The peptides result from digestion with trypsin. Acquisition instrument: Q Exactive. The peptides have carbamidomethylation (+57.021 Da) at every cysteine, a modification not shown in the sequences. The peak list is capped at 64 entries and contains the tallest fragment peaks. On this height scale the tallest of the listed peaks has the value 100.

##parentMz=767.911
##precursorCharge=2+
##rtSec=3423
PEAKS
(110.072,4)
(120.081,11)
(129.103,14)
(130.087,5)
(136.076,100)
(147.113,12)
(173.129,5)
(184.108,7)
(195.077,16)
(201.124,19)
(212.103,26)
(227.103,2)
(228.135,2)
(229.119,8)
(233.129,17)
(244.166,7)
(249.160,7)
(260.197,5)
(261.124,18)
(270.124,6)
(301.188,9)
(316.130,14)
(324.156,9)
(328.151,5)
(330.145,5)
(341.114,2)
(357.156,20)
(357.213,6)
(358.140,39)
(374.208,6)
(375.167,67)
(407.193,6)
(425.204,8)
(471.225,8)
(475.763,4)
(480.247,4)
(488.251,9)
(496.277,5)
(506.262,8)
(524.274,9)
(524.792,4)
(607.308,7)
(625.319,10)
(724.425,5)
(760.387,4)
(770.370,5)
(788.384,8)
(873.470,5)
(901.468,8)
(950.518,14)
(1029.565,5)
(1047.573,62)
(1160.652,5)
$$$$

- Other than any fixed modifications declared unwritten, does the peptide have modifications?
  The answer is no.

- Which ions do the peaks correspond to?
  147.11 y1; 260.20 y2; 724.43 y6; 950.52 y8; 475.76 y8++; 1047.57 y9; 1160.65 y10; 212.10 b2; 375.17 b3; 488.25 b4; 129.10 y1-H2O; 130.09 y1-NH3; 1029.57 y9-H2O; 195.08 b2-NH3; 357.16 b3-H2O; 358.14 b3-NH3; 471.23 b4-NH3; 184.11 a2; 173.13 internal TV-CO; 201.12 internal TV; 227.10 internal PE; 233.13 internal PY-CO; 261.12 internal PY; 324.16 internal PPE; 328.15 internal PET; 374.21 internal PYL; 425.20 internal PPET; 524.27 internal PPETV; 625.32 internal PPETVT; 136.08 imm Y

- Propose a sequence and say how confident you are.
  {"NPYLPPETVTYLK": 0.99}

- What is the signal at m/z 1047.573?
  The ion observed at m/z 1047.573 is y9. It represents the last 9 residues (PPETVTYLK), charge 1+.

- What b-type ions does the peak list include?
  b2, b3 and b4.

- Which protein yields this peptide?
  Apolipoprotein D (APOD, A0A9L0SZP4), residues 250 to 262.